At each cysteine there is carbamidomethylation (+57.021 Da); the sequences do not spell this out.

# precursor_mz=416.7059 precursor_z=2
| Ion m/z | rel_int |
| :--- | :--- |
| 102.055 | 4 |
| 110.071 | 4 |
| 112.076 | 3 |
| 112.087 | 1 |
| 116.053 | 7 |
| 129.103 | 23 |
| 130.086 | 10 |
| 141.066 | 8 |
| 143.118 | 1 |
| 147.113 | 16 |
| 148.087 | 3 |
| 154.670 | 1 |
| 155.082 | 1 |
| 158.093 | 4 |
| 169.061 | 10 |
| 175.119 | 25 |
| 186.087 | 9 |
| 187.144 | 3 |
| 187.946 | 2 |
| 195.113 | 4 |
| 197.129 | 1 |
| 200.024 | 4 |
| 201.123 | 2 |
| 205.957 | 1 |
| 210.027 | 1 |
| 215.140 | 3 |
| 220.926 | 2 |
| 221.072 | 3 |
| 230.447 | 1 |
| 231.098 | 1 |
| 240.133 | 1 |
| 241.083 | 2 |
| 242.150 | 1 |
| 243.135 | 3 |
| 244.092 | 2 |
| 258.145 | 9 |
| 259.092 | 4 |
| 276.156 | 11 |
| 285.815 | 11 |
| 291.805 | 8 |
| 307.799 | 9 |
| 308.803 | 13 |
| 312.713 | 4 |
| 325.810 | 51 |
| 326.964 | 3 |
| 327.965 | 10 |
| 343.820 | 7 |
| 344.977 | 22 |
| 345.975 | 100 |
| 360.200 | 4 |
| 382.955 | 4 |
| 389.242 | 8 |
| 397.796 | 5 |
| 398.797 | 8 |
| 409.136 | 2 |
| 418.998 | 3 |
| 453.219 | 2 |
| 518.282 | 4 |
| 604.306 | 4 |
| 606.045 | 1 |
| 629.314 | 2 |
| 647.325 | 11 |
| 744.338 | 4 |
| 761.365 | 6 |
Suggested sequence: ANEEIEK
Assignment confidence: 0.99
Competing matches: -
Mods: none; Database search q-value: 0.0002; Organism: Homo sapiens; Residues the ladder does not order: none
Ions assigned: 102.055 imm E, 129.103 y1-H2O, 130.086 y1-NH3, 147.113 y1, 158.093 a2, 169.061 b2-NH3, 186.087 b2, 258.145 y2-H2O, 276.156 y2, 389.242 y3, 518.282 y4, 629.314 y5-H2O, 647.325 y5, 744.338 y6-NH3, 761.365 y6

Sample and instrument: The sample was digested using trypsin. Mass spectrometer: Orbitrap Fusion. Fragment peaks have been charge-reduced to 1+ wherever their charge could be determined.